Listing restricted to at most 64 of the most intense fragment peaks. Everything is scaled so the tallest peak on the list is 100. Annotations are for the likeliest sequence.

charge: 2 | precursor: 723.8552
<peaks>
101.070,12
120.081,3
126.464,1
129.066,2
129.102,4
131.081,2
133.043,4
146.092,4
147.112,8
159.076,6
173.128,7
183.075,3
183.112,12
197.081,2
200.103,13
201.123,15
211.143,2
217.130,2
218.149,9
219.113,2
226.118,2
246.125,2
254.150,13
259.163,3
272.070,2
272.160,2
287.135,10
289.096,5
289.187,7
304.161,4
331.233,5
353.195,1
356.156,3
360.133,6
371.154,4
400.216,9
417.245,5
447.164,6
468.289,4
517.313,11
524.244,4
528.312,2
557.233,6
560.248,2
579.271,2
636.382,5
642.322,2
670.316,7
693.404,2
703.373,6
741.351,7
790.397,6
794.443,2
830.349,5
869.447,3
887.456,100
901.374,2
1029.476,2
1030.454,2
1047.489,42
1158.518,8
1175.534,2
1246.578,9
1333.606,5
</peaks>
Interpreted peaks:
147.112,y1 +K
218.149,y2 +A
331.233,y3 +L
517.313,y4 +W
703.373,y6 +GE
790.397,y7 +S
887.456,y8 +P
1047.489,y9 +C[Carbamidomethyl]
524.244,y9^2+
1175.534,y10 +Q
1246.578,y11 +A
1333.606,y12 +S
201.123,b2 +IS
272.160,b3 +A
400.216,b4 +Q
560.248,b5 +C[Carbamidomethyl]
129.102,y1-H2O
869.447,y8-H2O
1029.476,y9-H2O
1030.454,y9-NH3
1158.518,y10-NH3
579.271,y10-H2O^2+
183.112,b2-H2O
254.150,b3-H2O
173.128,a2
131.081,internal SA-CO
159.076,internal SA
200.103,internal AQ
287.135,internal SAQ
289.096,internal QC[Carbamidomethyl]
360.133,internal AQC[Carbamidomethyl]
371.154,internal PSGE
447.164,internal SAQC[Carbamidomethyl]
557.233,internal PSGEW
670.316,internal PSGEWL
101.070,Q immonium
133.043,C(cam) immonium
Hits:
1. ISAQC[Carbamidomethyl]PSGEWLAK 99%
Modified residues: carbamidomethylation on C5
Elemental formula: C63H99N17O20S
Precursor error: -1.0 ppm
Bond coverage: 11 of 12
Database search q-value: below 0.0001
Protein match: AB hydrolase-1 domain-containing protein (SMACR_09322, A0A8S8ZMF7)
Protein positions: 372-384
Organism: Sordaria macrospora
Observed mass: 1445.696 Da
Residues the ladder does not order: G8-E9

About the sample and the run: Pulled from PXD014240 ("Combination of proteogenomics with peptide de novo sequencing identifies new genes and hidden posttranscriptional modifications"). The sample originates from Sordaria macrospora. The sample: strain: R19027 (wild type); genotype: wild type; genome: PRJNA391581; material: mycelium; time: 7 days; medium: BMM liquid medium; method: trypsin digestion, pH 8. enzyme=trypsin.